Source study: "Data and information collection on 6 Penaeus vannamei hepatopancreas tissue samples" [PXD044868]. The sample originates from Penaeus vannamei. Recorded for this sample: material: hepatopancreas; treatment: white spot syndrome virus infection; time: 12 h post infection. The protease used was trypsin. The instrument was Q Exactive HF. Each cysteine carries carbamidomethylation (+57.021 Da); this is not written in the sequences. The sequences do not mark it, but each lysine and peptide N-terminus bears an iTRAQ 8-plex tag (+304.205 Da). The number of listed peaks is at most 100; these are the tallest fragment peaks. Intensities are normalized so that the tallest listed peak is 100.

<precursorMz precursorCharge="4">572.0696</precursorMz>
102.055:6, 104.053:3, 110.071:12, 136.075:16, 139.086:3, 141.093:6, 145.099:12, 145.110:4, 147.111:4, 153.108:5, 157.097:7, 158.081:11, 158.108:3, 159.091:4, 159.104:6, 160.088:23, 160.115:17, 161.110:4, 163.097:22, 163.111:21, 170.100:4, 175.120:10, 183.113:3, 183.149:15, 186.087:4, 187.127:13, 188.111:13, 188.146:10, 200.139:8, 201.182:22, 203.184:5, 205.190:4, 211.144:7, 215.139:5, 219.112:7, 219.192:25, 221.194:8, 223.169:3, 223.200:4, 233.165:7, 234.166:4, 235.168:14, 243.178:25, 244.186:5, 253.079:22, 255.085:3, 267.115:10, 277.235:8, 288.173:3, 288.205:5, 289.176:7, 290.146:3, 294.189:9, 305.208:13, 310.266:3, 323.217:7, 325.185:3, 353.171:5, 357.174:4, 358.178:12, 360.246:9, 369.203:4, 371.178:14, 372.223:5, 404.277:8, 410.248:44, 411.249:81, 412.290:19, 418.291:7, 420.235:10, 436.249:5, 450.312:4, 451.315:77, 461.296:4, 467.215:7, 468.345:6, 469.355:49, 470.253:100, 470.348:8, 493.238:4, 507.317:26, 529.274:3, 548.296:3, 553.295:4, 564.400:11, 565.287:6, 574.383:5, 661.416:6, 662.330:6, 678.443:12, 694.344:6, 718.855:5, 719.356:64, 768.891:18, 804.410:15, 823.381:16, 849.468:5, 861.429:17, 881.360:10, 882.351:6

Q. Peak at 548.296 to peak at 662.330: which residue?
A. Spacing 114.034 -> asparagine (N), residue mass 114.043.

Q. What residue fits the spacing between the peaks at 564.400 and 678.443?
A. Measured gap 114.043 versus residue mass 114.043: a match to asparagine (N).

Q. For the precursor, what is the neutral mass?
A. Using (m/z − 1.00728) × 4, the mass is 2284.249 Da.

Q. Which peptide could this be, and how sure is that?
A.
  DGANMIRPYDVANIK	confident

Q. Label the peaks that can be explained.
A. 104.053: M immonium; 136.075: Y immonium; 420.235: b1; 451.315: y1; 548.296: b3; 564.400: y2; 661.416: y3-NH3; 662.330: b4; 678.443: y3; 719.356: b10++; 768.891: b11++; 804.410: b12++; 861.429: b13++

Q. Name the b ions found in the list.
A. b1, b3, b4, b10, b11, b12 and b13.

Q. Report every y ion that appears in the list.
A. y1, y2 and y3.

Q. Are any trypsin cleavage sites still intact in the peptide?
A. None were missed.

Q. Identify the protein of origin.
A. Proteasome subunit beta (C7M84_022251, A0A3R7MJS2), residues 189 to 203.